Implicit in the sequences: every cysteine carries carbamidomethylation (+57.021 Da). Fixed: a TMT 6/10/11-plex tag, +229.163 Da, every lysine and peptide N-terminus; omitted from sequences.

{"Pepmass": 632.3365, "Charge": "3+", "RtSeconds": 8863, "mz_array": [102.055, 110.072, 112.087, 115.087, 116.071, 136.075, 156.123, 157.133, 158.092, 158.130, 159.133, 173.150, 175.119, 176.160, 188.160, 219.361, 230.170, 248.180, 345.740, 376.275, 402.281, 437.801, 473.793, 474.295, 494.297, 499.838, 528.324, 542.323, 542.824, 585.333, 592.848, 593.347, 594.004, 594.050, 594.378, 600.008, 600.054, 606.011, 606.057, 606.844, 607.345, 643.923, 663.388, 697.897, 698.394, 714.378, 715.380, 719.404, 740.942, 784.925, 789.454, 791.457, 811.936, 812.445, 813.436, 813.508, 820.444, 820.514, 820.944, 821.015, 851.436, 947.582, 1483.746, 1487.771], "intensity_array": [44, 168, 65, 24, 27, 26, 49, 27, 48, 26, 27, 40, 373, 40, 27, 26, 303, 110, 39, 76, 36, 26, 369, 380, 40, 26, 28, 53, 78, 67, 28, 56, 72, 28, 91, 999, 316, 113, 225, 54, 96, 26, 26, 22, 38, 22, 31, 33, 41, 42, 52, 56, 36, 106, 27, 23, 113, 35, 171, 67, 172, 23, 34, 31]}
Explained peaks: {"immonium E": 102.06, "immonium H": 110.07, "immonium R-17": 112.09, "y1-17": 158.09, "y1": 175.12, "whole tag": 230.17, "b4^2": 473.79, "b4^2+i": 474.30, "b5^2": 542.32, "y5-98": 585.33, "b6^2": 606.84, "b7^2": 663.39, "b8-98^2": 697.90, "y6-98": 714.38, "y7-98": 851.44}
Proposed peptide: MKLDHELS[Phospho]LDR
P(correct): 99%
Modifications: phosphorylation on S8 | Chemical formula: C73[13C]8H138N19[15N]2O26PS | Monoisotopic mass: 1893.9789 Da | Precursor mass error: +4.6 ppm | From protein: DmX-like protein 2 (Dmxl2, Q8BPN8) | Protein's organism: Mus musculus | Neutral mass: 1893.988 Da

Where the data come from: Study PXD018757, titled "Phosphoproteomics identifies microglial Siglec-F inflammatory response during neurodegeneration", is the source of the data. The biological material was derived from Mus musculus. Sample conditions: method: TMT labelled, phosphopeptide enrichment, LC-MS/MS. Digested with trypsin. Fragmented by HCD.